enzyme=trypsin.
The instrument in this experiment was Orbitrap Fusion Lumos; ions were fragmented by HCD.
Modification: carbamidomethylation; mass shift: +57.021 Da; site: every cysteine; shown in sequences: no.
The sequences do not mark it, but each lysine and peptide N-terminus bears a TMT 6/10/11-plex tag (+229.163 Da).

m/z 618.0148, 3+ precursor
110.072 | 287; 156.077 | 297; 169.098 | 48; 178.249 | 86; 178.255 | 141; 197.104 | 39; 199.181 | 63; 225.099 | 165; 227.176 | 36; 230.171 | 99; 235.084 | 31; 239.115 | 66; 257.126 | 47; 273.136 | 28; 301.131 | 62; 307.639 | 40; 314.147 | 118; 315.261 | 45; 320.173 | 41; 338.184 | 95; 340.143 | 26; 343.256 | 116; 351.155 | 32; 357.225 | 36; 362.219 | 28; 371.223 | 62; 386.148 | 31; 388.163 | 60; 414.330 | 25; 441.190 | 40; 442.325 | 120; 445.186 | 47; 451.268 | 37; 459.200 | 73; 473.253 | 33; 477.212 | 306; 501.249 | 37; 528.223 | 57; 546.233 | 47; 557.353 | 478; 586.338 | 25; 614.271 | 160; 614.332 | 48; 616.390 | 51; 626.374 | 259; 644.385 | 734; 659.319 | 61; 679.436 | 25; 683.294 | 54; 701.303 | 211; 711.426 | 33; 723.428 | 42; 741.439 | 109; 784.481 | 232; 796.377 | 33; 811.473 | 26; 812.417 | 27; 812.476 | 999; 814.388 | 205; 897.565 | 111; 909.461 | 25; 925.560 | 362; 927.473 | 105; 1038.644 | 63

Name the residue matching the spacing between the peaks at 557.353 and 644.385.
With a residue mass of 87.032, serine (S) matches the gap of 87.032.

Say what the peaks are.
immonium H at 110.072, y1 at 156.077, internal PA at 169.098, internal SH-28 at 197.104, internal II-28 at 199.181, internal SH at 225.099, internal II at 227.176, tag ion at 230.171, y2-18 at 239.115, y2 at 257.126, internal HY-28 at 273.136, internal HY at 301.131, y5^2 at 307.639, y3 at 314.147, a1 at 315.261, internal LSH-18 at 320.173, internal LSH at 338.184, b1 at 343.256, y6^2 at 351.155, internal SHY at 388.163, a2 at 414.330, b2 at 442.325, internal SHYG at 445.186, internal ILSH at 451.268, y4-18 at 459.200, y4 at 477.212, internal LSHY at 501.249, b3 at 557.353, y5 at 614.271, a4 at 616.390, b4-18 at 626.374, b4 at 644.385, y6-18 at 683.294, y6 at 701.303, b5-18 at 723.428, b5 at 741.439, a6 at 784.481, y7-18 at 796.377, b6 at 812.476, y7 at 814.388, a7 at 897.565, y8-18 at 909.461, b7 at 925.560, y8 at 927.473, b8 at 1038.644

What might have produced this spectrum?
#1 LVDSPAIILSHYGTH (near certain, 99%)

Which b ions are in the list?
b1, b2, b3, b4, b5, b6, b7 and b8.